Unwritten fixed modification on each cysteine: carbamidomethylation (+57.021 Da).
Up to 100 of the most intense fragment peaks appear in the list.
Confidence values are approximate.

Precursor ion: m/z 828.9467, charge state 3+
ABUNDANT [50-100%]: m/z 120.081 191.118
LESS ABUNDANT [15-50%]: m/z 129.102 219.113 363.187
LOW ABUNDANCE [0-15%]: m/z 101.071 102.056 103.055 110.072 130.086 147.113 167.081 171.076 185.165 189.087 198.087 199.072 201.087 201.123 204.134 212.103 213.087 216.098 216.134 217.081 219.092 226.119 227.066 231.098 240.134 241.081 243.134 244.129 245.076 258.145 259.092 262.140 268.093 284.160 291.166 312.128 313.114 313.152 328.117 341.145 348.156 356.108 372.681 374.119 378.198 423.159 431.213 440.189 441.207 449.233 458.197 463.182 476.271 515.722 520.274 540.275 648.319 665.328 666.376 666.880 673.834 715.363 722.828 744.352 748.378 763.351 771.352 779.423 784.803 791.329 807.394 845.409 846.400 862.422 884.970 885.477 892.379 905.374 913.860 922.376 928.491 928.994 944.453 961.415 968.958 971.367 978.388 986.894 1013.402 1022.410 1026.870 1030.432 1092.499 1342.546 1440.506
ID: FAEDEEKS(ph)ENS(ph)S(ph)EDGDITDK
Posterior probability: 90%
Modifications: phosphorylation on S8, phosphorylation on S11 and phosphorylation on S12; Theoretical neutral mass: 2483.8180 Da; Matched intensity: 59%; Bonds covered: 9 of 19; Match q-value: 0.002; Protein's organism: Homo sapiens; Neutral mass: 2483.818 Da
Annotated peaks: 102.056: immonium E; 120.081: immonium F; 129.102: y1-H2O; 130.086: y1-NH3; 147.113: y1; 189.087: internal TD-CO; 191.118: a2; 199.072: internal TD-H2O; 201.087: internal AE; 217.081: internal TD; 219.113: b2; 227.066: internal ED-H2O; 231.098: internal EE-CO; 240.134: internal EK-H2O; 241.081: internal EE-H2O; 244.129: y2-H2O; 245.076: internal ED; 258.145: internal EK; 259.092: internal EE; 262.140: y2; 348.156: b3; 356.108: internal EDE-H2O; 363.187: y3; 374.119: internal EDE; 463.182: b4; 476.271: y4; 648.319: y6; 763.351: y7; 961.415: y9-H3PO4

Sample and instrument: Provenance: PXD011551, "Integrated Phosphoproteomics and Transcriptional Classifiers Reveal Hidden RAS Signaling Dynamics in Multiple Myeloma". Species sampled: Homo sapiens. Sample details: health: multiple myeloma; strain: AMO-1; extract: phosphopeptide enrichment (Fe3+-IMAC). Proteins were subjected to digestion with trypsin. Acquisition: HCD on Q Exactive Plus.